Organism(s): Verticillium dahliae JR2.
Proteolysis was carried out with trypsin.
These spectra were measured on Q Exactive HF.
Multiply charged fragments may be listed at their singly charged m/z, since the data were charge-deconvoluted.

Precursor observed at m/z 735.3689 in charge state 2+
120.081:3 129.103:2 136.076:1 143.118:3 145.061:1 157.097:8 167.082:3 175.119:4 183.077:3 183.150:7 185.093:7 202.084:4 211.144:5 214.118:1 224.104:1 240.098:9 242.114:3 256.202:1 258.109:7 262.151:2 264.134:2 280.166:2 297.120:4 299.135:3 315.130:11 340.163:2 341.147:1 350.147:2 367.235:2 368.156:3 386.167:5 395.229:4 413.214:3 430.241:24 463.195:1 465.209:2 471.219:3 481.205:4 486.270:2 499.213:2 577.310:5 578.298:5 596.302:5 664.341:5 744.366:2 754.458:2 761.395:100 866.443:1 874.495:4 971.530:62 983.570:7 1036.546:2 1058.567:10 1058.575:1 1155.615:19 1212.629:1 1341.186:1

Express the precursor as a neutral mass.
1468.723 Da, where the mass equals 2 times (m/z − 1.00728).

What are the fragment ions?
* 120.08 = F immonium
* 145.06 = internal SG
* 157.10 = internal PS-CO
* 167.08 = internal PS-H2O
* 175.12 = y1
* 183.08 = b2-H2O
* 183.15 = internal PL-CO
* 185.09 = internal PS
* 202.08 = internal SGG
* 211.14 = internal PL
* 224.10 = internal GPS-H2O
* 240.10 = b3-H2O
* 242.11 = internal GPS
* 258.11 = b3
* 262.15 = y2
* 297.12 = b4-H2O
* 299.14 = internal SGGP
* 315.13 = b4
* 395.23 = internal PSPL
* 413.21 = y4-NH3
* 430.24 = y4
* 471.22 = a6
* 481.21 = b6-H2O
* 486.27 = y9++
* 499.21 = b6
* 577.31 = y5
* 664.34 = y6
* 744.37 = y7-NH3
* 761.40 = y7
* 971.53 = y9
* 1058.57 = y10
* 1155.62 = y11
* 1212.63 = y12

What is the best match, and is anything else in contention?
[+42.0106]-ASGGPSPLPSFPASR
Certainty: probable, 90%
Other possibilities: -

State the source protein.
Lysine decarboxylase-like protein (VDGE_08390, A0A444RNS5), residues 2 to 16; it is shared, with other genes numbering 1.

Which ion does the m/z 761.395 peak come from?
m/z: 761.395 | Ion: y7 | Description: the last 7 residues (PSFPASR), charge 1+

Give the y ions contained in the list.
y1, y2, y4, y5, y6, y7, y9, y10, y11 and y12.